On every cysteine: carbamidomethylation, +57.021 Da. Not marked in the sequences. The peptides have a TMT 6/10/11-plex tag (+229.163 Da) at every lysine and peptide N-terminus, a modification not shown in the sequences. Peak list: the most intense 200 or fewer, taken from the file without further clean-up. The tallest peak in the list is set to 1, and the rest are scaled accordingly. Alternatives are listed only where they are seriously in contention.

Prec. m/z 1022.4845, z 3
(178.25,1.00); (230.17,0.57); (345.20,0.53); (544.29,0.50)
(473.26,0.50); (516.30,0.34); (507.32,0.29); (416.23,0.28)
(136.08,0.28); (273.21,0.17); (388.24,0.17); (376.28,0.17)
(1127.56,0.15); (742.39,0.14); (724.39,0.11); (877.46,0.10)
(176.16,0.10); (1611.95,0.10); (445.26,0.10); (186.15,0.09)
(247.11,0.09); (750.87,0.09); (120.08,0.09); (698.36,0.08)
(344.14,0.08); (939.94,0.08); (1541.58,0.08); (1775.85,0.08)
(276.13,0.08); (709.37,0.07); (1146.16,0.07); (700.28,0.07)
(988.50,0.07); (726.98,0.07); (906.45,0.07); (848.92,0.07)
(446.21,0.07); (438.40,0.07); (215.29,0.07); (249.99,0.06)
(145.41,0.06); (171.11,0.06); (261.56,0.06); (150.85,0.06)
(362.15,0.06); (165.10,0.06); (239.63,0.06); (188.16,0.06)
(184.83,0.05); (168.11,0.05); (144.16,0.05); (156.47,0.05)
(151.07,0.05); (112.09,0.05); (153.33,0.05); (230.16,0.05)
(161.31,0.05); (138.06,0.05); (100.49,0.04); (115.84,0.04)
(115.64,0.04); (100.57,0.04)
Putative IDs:
  DAGAPTYM(ox)YEFQYRPSFSSDMK 90%
Modified residues: oxidation on M8; Chemical formula: C132[13C]8H203N29[15N]2O42S2; Explained intensity: 54%; Cleavages seen: 9 of 21; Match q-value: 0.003; From protein: Liver carboxylesterase 1 (CES1, P23141); Protein positions: 439-460; Species: Homo sapiens; Observed mass: 3064.432 Da; Order not fixed by the main ion series: P5-T6, Y7-R14, P15-S18, S19-D20
Fragment assignments: imm R-17 112.09 | imm F 120.08 | imm Y 136.08 | whole tag 230.17 | FQ internal 276.13 | b1 345.20 | y1 376.28 | a2 388.24 | b2 416.23 | a3 445.26 | b3 473.26 | y2 507.32 | a4 516.30 | b4 544.29 | y4 709.37 | b6-18 724.39 | b6 742.39 | b8-64 988.50 | y8 1127.56

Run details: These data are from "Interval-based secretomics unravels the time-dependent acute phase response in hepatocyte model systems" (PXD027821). The sample analysed here came from Homo sapiens. Recorded for this sample: material: secretome (cell culture supernatant). enzyme=trypsin. The instrument used was Q Exactive.